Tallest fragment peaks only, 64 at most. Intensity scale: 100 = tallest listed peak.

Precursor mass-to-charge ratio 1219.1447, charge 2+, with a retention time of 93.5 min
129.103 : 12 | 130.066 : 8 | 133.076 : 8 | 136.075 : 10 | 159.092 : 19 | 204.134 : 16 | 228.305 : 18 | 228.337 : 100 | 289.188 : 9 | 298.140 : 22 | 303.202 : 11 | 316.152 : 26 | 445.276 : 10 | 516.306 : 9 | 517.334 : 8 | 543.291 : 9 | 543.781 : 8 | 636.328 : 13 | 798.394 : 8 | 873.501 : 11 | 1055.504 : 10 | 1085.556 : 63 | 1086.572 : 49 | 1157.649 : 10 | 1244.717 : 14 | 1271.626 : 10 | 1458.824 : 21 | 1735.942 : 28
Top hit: DTVISSVNYTLSANVENLTLVGK
Estimated confidence: 90%
Modified residues: none | Calculated monoisotopic mass: 2436.2748 Da | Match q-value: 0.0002 | Source protein: Serralysin (NCTC10529_01671, A0AAX2J4U5) | Position in protein: 929-951 | Protein's organism: Kingella kingae
Identified fragments:
y1-H2O: 129.103
imm(Y): 136.075
y2: 204.134
b3-H2O: 298.140
y3: 303.202
b3: 316.152
y5: 517.334
b8-H2O: 798.394
y8: 873.501
y11: 1157.649
y14: 1458.824
y16: 1735.942

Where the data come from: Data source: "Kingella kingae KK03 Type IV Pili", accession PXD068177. Species sampled: Kingella kingae PYKK081. Sample conditions: strain: KK03; genotype: wild type; material: purified type IV pili; medium: chocolate agar. Proteins were digested with trypsin. Instrument of acquisition: Orbitrap Exploris 480.